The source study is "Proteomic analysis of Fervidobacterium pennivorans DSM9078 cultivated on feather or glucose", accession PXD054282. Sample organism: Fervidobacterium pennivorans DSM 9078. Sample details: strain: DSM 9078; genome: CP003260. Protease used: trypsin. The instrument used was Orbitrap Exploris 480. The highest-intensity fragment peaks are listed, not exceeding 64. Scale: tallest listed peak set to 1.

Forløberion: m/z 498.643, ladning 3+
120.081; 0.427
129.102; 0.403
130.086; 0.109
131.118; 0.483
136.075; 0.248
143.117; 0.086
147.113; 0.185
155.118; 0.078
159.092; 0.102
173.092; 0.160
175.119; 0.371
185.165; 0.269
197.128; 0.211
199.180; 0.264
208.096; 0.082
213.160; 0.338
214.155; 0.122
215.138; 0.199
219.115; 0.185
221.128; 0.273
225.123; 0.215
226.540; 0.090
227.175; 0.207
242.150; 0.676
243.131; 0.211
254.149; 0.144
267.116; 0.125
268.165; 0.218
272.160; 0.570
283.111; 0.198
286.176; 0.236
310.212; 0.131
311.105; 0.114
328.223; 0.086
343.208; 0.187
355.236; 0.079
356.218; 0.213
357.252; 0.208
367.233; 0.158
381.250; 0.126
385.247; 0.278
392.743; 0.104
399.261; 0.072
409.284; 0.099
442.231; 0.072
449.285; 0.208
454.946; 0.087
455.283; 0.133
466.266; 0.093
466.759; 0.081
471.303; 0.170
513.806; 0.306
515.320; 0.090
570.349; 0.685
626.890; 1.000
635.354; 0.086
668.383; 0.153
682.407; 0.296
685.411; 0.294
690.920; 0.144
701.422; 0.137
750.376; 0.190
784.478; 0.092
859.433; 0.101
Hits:
  LQILEIVPEKRR 99%
Calculated monoisotopic mass: 1492.9089 Da
Backbone bonds with an ion: 8 of 11
From protein: (E)-4-hydroxy-3-methyl-but-2-enyl pyrophosphate reductase (Ferpe_1885, H9UEJ1)
Position in protein: 639-650
Protein's organism: Fervidobacterium pennivorans
Measured neutral mass: 1492.907 Da
Order not fixed by the main ion series: P8-R11
Ion assignments:
ion	m/z
y1 +R	175.12
y5	685.41
y5^2+	343.21
y6 +V	784.48
y6^2+	392.74
y7^2+ +I	449.29
y8^2+ +E	513.81
y9^2+ +L	570.35
y10^2+ +I	626.89
y11^2+ +Q	690.92
b2 +LQ	242.15
b3 +I	355.24
y5-NH3	668.38
y11-NH3^2+	682.41
b2-NH3	225.12
a2	214.16
internal IVP	310.21
internal ILE	356.22
internal LEIV	455.28